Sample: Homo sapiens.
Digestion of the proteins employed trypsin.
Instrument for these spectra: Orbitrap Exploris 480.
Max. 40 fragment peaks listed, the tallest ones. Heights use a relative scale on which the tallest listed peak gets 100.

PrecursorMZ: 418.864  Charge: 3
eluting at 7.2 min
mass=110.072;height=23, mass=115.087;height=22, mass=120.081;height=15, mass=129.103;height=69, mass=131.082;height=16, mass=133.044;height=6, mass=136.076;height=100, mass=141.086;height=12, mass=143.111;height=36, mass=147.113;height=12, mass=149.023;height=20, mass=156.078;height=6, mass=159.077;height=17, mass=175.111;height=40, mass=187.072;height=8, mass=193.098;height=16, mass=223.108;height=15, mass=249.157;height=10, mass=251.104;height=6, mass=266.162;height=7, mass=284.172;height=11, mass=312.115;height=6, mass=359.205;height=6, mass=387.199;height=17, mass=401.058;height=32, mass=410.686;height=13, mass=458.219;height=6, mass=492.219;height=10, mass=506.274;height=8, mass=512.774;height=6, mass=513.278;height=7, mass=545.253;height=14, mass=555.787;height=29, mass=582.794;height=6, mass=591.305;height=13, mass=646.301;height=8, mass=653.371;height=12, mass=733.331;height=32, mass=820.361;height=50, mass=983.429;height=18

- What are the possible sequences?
  TGIYSSTSC[+71.0371]HK
Est. probability: 0.90

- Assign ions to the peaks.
  - y1, 147.113
- y2, 284.172
- y3, 458.219
- y4, 545.253
- y5, 646.301
- y6, 733.331
- y7, 820.361
- y7(2+), 410.686
- y8, 983.429
- y8(2+), 492.219
- b2, 159.077
- y1-H2O, 129.103
- y2-H2O, 266.162
- a2, 131.082
- internal YS-CO, 223.108
- internal YS, 251.104
- internal C[+71.0371]H, 312.115
- imm H, 110.072
- imm Y, 136.076

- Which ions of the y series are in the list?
  y1, y2, y3, y4, y5, y6, y7 and y8.

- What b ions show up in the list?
  b2.

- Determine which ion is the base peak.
  m/z 136.076 is identified as imm Y, representing the immonium ion of tyrosine.